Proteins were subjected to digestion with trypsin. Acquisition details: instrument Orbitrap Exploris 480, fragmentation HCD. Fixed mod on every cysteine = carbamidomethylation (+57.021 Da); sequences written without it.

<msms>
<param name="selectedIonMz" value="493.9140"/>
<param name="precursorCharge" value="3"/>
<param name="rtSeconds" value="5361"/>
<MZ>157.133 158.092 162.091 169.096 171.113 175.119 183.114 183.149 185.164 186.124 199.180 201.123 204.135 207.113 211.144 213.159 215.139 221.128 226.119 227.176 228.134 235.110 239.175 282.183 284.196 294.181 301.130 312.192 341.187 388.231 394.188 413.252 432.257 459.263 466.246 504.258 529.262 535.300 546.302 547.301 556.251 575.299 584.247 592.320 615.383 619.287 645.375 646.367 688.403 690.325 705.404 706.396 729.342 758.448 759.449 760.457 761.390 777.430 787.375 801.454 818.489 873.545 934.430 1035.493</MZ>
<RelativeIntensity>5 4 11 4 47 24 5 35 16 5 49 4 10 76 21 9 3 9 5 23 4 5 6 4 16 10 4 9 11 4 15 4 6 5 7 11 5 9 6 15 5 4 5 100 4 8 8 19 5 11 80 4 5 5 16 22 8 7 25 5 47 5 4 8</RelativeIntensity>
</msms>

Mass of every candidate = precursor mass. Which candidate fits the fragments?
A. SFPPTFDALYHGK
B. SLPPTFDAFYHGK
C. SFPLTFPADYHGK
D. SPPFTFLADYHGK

C
Series b and y, matched ions: 4 for A, 4 for B, 11 for C and 5 for D.

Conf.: 99%
Peak identities:
186.124  y2-18
204.135  y2
207.113  a2
235.110  b2
294.181  int(PLT-18)
312.192  int(PLT)
341.187  y3
394.188  y7^2
459.263  int(FPLT)
504.258  y4
546.302  b5
584.247  int(PADYH)
619.287  y5
690.325  y6
787.375  y7
934.430  y8
1035.493  y9